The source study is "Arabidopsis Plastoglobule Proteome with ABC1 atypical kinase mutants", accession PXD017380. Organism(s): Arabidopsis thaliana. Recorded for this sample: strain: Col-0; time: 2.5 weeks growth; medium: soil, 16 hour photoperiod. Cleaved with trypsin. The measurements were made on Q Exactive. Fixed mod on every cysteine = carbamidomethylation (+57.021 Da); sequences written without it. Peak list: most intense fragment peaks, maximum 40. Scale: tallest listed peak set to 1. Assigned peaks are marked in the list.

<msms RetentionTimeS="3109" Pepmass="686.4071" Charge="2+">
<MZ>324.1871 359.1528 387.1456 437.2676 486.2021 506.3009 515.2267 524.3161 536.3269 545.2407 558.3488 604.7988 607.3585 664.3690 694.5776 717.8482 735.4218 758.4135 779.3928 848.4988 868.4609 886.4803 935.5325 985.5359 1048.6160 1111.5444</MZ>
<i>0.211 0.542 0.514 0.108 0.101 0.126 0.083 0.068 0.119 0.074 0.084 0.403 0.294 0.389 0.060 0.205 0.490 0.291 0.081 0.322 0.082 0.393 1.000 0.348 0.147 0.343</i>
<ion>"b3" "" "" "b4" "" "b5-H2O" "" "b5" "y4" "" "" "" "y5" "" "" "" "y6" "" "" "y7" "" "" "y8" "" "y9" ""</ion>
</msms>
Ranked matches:
1. [Gln->pyro-Glu]-QVLLSLQAFTLR, 0.99
Calculated monoisotopic mass: 1370.7922 Da
Precursor mass error: +5.4 ppm
Explained intensity: 42%
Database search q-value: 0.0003